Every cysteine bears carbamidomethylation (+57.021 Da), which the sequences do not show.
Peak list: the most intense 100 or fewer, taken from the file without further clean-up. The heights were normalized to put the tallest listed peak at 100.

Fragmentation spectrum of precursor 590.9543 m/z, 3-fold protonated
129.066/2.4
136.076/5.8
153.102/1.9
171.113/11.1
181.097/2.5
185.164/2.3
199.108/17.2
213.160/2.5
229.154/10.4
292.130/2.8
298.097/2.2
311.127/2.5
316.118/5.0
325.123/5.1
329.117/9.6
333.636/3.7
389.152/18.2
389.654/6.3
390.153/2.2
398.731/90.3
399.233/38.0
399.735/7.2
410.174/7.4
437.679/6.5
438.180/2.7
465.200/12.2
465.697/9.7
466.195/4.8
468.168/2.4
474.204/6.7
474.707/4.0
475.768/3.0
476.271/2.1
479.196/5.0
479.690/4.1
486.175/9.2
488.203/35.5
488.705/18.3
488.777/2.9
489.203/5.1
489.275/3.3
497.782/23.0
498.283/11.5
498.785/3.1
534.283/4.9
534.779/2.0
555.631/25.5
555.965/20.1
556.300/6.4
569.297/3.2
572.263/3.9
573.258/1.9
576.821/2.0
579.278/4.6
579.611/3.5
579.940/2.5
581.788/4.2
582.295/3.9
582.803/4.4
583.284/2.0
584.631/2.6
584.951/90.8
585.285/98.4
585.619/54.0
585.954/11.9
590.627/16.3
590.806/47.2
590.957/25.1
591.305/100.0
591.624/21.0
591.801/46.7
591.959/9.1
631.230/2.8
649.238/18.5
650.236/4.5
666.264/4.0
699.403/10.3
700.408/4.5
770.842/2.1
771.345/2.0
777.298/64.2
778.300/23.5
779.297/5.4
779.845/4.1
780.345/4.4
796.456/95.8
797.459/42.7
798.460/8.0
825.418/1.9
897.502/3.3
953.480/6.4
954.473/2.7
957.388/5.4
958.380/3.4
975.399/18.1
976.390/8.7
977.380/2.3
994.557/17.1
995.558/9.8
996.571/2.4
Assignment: HCSTYQPTPPLSPASK
Assignment confidence: 0.99
Elemental formula: C77H119N21O25S
Calculated mass: 1769.8407 Da
Bonds covered: 7 of 15
Neutral mass: 1769.841 Da
Interpreted peaks: 136.076: immonium Y, 171.113: internal-PT-CO, 181.097: internal-PT-H2O, 199.108: internal-PT, 292.130: internal-YQ, 298.097: b2, 316.118: b5-H2O(2+), 325.123: b5(2+), 389.152: b6(2+), 389.654: b6(2+) isotope, 390.153: b6(2+) 2nd isotope, 398.731: y8(2+), 399.233: y8(2+) isotope, 399.735: y8(2+) 2nd isotope, 437.679: b7(2+), 438.180: b7(2+) isotope, 468.168: b4-H2O, 479.196: b8-H2O(2+), 479.690: b8-NH3(2+), 486.175: b4, 488.203: b8(2+), 488.705: b8(2+) isotope, 488.777: y10-H2O(2+), 489.203: b8(2+) 2nd isotope, 489.275: y10-H2O(2+) isotope, 497.782: y10(2+), 498.283: y10(2+) isotope, 498.785: y10(2+) 2nd isotope, 584.951: parent-H2O(3+), 585.285: parent-H2O(3+) isotope, 585.619: parent-H2O(3+) 2nd isotope, 585.954: parent-H2O(3+) 3rd isotope, 590.957: parent(3+), 631.230: b5-H2O, 649.238: b5, 650.236: b5 isotope, 699.403: y7, 700.408: y7 isotope, 777.298: b6, 778.300: b6 isotope, 779.297: b6 2nd isotope, 796.456: y8, 797.459: y8 isotope, 798.460: y8 2nd isotope, 897.502: y9, 957.388: b8-H2O, 958.380: b8-NH3, 975.399: b8, 994.557: y10, 995.558: y10 isotope

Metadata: Sample details: run type: standard. The fragments were produced by HCD. Sample: chemically synthesised peptides.